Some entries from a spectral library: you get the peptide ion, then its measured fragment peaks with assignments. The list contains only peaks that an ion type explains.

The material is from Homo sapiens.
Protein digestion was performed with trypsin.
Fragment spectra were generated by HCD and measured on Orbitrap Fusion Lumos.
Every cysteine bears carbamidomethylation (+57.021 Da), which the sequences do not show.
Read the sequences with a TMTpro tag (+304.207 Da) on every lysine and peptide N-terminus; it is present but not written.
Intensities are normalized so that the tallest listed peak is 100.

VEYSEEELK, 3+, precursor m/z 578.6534
(136.076, 11) (imm(Y))
(199.071, 7) (internal SE-H2O)
(217.082, 7) (internal SE)
(231.097, 4) (internal EE-CO)
(241.082, 15) (internal EE-H2O)
(259.092, 13) (internal EE)
(282.705, 5) (y2^2+)
(305.214, 7) (whole tag)
(346.124, 3) (internal SEE)
(376.288, 3) (a1)
(404.283, 17) (b1)
(451.320, 100) (y1)
(533.325, 39) (b2)
(564.404, 44) (y2)
(668.394, 6) (a3)
(675.436, 4) (y3-H2O)
(693.447, 17) (y3)
(696.389, 37) (b3)
(765.410, 24) (b4-H2O)
(783.420, 25) (b4)
(804.478, 3) (y4-H2O)
(822.489, 7) (y4)
(884.468, 6) (a5)
(894.452, 7) (b5-H2O)
(912.462, 35) (b5)
(1013.509, 3) (a6)
(1041.504, 17) (b6)
(1142.551, 3) (a7)
(1170.547, 14) (b7)
Certainty: secure

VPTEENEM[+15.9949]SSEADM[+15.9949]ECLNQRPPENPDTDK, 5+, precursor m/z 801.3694
(213.087, 14) (internal PD)
(305.214, 9) (whole tag)
(376.288, 8) (a1)
(404.283, 100) (b1)
(431.236, 15) (y5-H2O^2+)
(438.198, 11) (internal PPEN)
(440.241, 29) (y5^2+)
(451.320, 42) (y1)
(566.347, 31) (y2)
(602.383, 15) (b3)
(650.279, 9) (internal PPENPD)
(658.836, 17) (y9^2+)
(667.395, 45) (y3)
(731.426, 29) (b4)
(736.887, 9) (y10^2+)
(782.422, 14) (y4)
(849.428, 8) (y12-NH3^2+)
(857.938, 16) (y12^2+)
(860.468, 32) (b5)
(879.474, 17) (y5)
(974.510, 18) (b6)
(1103.553, 14) (b7)
Certainty: secure